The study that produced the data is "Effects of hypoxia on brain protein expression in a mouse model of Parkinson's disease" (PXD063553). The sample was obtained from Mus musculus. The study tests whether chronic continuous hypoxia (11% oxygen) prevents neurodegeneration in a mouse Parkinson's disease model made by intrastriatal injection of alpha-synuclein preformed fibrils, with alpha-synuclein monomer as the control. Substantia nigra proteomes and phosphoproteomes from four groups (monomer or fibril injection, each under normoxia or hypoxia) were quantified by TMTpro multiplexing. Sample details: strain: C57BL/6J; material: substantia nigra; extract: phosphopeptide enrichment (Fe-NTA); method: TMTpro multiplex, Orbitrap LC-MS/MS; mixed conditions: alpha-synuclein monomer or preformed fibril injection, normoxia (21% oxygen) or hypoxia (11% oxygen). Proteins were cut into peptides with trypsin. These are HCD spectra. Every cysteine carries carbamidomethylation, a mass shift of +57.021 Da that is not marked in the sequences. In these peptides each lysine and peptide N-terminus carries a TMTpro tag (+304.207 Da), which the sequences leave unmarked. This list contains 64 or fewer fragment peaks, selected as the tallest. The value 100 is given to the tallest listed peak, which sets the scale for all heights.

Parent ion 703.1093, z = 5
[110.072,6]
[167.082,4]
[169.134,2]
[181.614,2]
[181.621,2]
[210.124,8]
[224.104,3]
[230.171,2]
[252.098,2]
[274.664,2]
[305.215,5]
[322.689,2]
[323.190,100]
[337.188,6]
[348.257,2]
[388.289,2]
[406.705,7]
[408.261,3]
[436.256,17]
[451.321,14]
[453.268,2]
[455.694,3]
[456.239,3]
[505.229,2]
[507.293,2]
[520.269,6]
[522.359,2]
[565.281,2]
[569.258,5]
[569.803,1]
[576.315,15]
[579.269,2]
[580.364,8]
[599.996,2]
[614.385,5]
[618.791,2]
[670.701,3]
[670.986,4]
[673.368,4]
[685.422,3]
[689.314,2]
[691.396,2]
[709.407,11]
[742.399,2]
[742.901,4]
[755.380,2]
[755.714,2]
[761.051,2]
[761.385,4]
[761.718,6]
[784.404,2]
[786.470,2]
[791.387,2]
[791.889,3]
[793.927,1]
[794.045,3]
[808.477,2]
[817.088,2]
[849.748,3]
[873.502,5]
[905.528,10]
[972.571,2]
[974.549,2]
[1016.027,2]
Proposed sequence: MAS[+79.9663]PPPSGPPS[+79.9663]AAHT[+79.9663]PFHQS[+79.9663]PVEEK (35%); alternatively MAS[+79.9663]PPPS[+79.9663]GPPSAAHT[+79.9663]PFHQS[+79.9663]PVEEK (35%); alternatively MAS[+79.9663]PPPS[+79.9663]GPPS[+79.9663]AAHTPFHQS[+79.9663]PVEEK (15%)
Localization is not certain.
Taxon: Mus musculus
Neutral mass: 3510.510 Da
Assigned peaks for the first candidate:
110.072: immonium H
305.215: cleaved tag
408.261: a1
436.256: b1
451.321: y1
453.268: y5++
507.293: b2
576.315: b3-H3PO4
580.364: y2
673.368: b4-H3PO4
691.396: y3-H2O
709.407: y3
742.399: y10-H3PO4++
791.387: y10++
791.889: y10++ isotope
808.477: y4
905.528: y5
974.549: y6-H3PO4